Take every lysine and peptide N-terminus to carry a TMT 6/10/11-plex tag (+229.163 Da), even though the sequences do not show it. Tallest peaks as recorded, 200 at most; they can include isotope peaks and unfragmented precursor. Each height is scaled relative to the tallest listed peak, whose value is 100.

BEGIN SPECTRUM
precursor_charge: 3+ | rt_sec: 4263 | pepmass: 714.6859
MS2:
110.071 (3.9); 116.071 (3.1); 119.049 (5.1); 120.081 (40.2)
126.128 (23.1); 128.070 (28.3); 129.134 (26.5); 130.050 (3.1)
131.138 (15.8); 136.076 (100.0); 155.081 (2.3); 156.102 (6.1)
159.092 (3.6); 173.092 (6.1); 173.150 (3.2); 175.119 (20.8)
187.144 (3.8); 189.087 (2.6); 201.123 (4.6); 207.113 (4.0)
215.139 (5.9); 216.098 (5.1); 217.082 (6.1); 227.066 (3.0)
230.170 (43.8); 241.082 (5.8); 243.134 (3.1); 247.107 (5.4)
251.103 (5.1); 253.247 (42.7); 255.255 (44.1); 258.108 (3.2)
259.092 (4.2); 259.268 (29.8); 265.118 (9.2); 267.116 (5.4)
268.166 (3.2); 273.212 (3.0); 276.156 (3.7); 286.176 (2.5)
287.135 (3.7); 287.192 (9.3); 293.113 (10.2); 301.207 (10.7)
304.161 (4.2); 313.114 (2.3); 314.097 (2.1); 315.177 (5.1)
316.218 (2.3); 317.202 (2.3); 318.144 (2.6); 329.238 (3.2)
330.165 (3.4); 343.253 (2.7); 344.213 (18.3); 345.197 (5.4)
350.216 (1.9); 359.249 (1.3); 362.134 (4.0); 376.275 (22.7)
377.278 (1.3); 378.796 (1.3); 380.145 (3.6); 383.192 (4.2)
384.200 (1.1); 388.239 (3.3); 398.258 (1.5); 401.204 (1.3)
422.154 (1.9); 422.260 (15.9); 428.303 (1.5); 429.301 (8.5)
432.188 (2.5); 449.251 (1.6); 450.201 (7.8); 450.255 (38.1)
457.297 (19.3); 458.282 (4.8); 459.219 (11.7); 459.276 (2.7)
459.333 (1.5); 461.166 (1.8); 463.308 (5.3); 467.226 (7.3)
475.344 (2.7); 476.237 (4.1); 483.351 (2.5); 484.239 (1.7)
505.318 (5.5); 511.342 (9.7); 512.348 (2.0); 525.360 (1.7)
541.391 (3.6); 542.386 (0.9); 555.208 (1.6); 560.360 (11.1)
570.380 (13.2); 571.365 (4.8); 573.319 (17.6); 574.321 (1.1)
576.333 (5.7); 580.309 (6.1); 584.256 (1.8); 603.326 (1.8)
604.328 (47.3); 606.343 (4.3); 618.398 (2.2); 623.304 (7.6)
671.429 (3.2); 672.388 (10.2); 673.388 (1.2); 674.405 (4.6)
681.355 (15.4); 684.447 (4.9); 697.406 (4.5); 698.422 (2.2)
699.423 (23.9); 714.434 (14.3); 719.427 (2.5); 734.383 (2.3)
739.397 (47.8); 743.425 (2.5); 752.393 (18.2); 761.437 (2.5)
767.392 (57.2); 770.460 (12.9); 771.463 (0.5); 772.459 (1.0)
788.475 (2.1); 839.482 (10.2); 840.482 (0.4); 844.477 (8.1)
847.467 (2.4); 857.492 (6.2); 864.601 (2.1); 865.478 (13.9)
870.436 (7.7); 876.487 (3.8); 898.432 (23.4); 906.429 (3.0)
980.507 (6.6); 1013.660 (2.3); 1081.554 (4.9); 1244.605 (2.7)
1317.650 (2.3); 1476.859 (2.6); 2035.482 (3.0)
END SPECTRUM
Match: GYPGYMYTDLATIYER, 0.99
Modifications: only the fixed ones | Formula: C96[13C]4H145N20[15N]O29S | Monoisotopic mass: 2141.0342 Da | Intensity explained: 46% | Measured neutral mass: 2141.036 Da
Marked peaks: 126.128 [reporter], 129.134 [reporter], 131.138 [reporter], 136.076 [imm Y], 175.119 [y1], 230.170 [cleaved tag], 268.166 [internal LAT-H2O], 286.176 [internal LAT], 287.135 [y2-NH3], 287.192 [b1], 304.161 [y2], 318.144 [internal YPG], 330.165 [internal TDL], 362.134 [internal YTD-H2O], 380.145 [internal YTD], 401.204 [internal TDLA], 422.260 [a2], 450.201 [y3-NH3], 450.255 [b2], 467.226 [y3], 576.333 [a4], 580.309 [y4], 604.328 [b4], 681.355 [y5], 734.383 [y6-H2O], 739.397 [a5], 752.393 [y6], 767.392 [b5], 847.467 [y7-H2O], 865.478 [y7], 870.436 [a6], 898.432 [b6], 980.507 [y8], 1081.554 [y9], 1244.605 [y10]

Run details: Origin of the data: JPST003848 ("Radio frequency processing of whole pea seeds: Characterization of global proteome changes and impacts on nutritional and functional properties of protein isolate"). Sample organism: Lathyrus oleraceus subsp. oleraceus. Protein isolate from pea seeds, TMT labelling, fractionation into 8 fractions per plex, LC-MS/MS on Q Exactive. Experimental condition: material: seed protein isolate. The digestion used trypsin. Spectrometer: Q Exactive.